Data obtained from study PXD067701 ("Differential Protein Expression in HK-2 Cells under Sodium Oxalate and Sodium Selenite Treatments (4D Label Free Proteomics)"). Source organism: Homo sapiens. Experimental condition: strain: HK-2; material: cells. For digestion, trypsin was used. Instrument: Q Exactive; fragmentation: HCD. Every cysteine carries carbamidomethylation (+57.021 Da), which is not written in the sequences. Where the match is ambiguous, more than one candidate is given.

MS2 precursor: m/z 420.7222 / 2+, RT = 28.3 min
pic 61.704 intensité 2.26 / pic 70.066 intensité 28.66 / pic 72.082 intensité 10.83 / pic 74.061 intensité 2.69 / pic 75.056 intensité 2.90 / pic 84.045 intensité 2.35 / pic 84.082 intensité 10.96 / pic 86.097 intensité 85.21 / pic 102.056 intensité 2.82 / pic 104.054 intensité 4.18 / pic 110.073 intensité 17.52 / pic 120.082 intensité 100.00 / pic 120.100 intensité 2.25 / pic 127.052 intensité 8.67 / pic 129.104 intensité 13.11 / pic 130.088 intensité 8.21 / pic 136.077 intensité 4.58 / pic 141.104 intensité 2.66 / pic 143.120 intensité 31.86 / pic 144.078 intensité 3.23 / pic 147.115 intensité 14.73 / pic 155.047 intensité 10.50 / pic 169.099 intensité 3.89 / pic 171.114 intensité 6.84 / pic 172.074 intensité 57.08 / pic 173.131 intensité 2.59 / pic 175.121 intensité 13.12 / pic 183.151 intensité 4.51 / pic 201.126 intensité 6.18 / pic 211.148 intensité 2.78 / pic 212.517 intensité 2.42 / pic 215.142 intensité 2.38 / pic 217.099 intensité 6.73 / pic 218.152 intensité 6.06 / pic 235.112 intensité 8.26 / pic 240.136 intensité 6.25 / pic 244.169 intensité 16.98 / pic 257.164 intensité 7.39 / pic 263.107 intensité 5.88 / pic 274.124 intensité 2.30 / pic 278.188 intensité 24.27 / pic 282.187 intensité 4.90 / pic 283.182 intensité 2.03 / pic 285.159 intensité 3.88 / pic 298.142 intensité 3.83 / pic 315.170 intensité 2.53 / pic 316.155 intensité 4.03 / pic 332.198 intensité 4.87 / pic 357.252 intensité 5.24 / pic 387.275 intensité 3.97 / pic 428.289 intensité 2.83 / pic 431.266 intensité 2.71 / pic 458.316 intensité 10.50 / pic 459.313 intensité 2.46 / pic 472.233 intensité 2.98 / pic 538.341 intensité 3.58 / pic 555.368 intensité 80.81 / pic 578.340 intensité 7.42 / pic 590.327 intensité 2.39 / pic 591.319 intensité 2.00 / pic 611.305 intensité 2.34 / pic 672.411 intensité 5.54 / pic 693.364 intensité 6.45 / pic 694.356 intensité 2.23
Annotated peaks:
y1	147.115
y2	218.152
y3	332.198
y4	431.266
y5	578.340
y6	693.364
b2	263.107
y1-H2O	129.104
y1-NH3	130.088
y2-NH3	201.126
y3-NH3	315.170
a2	235.112
internal VNA	285.159
imm(V)	72.082
imm(K-NH3)	84.082
imm(F)	120.082
Leading candidate: FDFVNAK - high
Modifications: none
Calculated monoisotopic mass: 839.4178 Da
Backbone bonds with an ion: 6 of 6
Protein: FACT complex subunit SSRP1 (SSRP1, Q08945)
Residues: 415-421
Termini: one end was not made by the enzyme